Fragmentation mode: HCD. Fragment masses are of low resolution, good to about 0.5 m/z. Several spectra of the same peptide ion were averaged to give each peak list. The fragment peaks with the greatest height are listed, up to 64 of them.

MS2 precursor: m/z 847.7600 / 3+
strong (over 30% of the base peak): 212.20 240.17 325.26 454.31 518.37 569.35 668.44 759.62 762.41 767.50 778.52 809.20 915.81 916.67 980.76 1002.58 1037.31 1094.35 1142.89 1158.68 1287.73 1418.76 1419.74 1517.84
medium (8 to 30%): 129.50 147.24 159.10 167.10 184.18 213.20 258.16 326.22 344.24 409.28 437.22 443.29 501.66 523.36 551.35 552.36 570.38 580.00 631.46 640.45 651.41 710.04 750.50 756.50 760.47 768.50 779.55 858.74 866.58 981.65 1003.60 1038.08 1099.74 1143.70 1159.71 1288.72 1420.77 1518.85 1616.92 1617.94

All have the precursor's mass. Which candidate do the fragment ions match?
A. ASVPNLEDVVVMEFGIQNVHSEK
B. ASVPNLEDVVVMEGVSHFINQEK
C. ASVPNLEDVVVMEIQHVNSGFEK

Final answer: B, ASVPNLEDVVVMEGVSHFINQEK. Matched b and y ions by option: 18 for A, 24 for B and 21 for C.

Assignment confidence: 99%
Explained peaks: y1 = 147.24, y4 = 518.37, y5 = 631.46, y6 = 778.52, y8 = 1002.58, y9^2 = 551.35, y10 = 1158.68, y10^2 = 580.00, y11 = 1287.73, y12 = 1418.76, y12^2 = 710.04, y13 = 1517.84, y13^2 = 759.62, y14 = 1616.92, y14^2 = 809.20, y15^2 = 858.74, y16^2 = 915.81, y17^2 = 980.76, y18^2 = 1037.31, y19^2 = 1094.35, y20^2 = 1142.89, y20^3 = 762.41, b2 = 159.10, b3 = 258.16, y13-H2O^2 = 750.50, y6 M+1 = 779.55, y8 M+1 = 1003.60, y10 M+1 = 1159.71, y11 M+1 = 1288.72, y12 M+1 = 1419.74, y13 M+1 = 1518.85, y14 M+1 = 1617.94